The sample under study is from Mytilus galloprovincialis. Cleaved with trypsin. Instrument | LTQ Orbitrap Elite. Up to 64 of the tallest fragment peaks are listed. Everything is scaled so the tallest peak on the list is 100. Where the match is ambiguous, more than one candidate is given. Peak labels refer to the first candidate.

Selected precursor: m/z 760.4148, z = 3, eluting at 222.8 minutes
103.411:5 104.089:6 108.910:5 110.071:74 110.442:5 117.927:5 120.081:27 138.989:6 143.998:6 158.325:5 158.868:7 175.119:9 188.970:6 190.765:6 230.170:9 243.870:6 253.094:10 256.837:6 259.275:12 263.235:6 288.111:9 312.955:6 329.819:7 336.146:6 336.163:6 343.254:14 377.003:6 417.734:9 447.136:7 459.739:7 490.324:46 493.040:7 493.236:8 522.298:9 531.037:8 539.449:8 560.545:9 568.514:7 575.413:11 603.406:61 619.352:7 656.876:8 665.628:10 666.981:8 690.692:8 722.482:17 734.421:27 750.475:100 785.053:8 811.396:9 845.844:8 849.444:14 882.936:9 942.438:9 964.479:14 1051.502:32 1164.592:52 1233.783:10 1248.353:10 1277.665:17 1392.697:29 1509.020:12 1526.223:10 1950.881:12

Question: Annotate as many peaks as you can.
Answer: y1 +R 175.12 | y6 734.42 | y7 +D 849.44 | y8 +D 964.48 | y9 +S 1051.50 | y10 +I 1164.59 | y11 +I 1277.67 | y12 +D 1392.70 | b1 +[+229.1629]-I 343.25 | b2 +F 490.32 | b3 +L 603.41 | b4 +F 750.48 | a3 575.41 | a4 722.48 | int. HD 253.09 | int. SDDE 447.14 | imm. H 110.07 | imm. F 120.08 | whole tag 230.17

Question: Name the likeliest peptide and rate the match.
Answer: [+229.1629]-IFLFHDIISDDEIGFLR
Posterior probability: 99%
Other possibilities: n/a

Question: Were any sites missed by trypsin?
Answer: None.

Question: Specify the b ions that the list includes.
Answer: b1, b2, b3 and b4.

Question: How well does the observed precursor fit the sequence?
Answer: Theoretical m/z 760.4140; mass error +1.1 ppm.